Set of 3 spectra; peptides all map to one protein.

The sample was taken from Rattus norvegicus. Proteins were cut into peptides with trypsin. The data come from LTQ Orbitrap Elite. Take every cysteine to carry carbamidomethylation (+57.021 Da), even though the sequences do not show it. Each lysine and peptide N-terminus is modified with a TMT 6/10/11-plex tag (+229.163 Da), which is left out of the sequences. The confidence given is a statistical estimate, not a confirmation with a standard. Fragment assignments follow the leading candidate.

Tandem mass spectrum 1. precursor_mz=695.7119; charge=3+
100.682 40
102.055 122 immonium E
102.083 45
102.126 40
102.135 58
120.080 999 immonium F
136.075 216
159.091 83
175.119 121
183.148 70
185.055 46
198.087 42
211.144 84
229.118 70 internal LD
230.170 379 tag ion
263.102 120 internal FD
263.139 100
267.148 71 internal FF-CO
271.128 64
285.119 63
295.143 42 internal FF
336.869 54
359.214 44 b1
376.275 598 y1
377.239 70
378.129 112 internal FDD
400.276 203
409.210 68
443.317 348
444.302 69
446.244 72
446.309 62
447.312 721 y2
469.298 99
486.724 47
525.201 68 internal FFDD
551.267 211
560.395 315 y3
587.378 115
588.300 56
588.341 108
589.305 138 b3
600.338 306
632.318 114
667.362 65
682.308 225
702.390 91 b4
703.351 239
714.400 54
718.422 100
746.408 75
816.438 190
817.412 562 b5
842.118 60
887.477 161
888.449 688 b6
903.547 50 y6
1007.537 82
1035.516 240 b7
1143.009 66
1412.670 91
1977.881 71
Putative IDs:
1. ETELDAFFDDLLAK - 99%

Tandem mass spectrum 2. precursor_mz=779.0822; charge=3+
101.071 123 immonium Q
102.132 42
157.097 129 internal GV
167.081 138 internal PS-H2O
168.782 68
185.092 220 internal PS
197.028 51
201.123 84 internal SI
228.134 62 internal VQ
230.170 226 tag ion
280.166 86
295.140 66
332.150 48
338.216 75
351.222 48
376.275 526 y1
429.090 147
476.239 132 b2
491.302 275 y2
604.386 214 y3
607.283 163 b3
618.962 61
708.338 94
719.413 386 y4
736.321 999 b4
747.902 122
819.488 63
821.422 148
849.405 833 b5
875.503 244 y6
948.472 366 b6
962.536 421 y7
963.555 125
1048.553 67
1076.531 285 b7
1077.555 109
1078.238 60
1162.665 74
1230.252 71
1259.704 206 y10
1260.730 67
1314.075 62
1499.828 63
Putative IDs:
1. DMMELVQPSISGVDLDK - 99%

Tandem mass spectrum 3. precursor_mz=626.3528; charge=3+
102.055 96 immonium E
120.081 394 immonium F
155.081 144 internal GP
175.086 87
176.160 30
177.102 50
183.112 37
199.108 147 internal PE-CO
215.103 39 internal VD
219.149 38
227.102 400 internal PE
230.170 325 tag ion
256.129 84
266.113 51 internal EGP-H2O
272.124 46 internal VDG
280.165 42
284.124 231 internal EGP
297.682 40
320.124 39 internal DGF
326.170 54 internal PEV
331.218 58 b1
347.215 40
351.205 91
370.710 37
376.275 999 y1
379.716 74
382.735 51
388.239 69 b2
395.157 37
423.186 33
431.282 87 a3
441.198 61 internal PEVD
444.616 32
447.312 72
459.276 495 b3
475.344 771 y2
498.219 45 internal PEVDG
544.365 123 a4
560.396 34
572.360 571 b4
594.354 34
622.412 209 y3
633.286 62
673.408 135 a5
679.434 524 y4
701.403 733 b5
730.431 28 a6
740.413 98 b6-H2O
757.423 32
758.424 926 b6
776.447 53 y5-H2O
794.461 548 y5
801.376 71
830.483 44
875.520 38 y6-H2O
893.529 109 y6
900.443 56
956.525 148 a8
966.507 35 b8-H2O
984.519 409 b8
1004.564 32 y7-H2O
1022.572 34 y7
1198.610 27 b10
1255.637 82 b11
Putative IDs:
1. TGALEGPEVDGFVK - 99%

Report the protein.
Secretagogin (Scgn, Q6R556).

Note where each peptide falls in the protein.
ETELDAFFDDLLAK (34-47), TGALEGPEVDGFVK (214-227), DMMELVQPSISGVDLDK (228-244).

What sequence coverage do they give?
Together they cover 45 out of 276 residues (16%).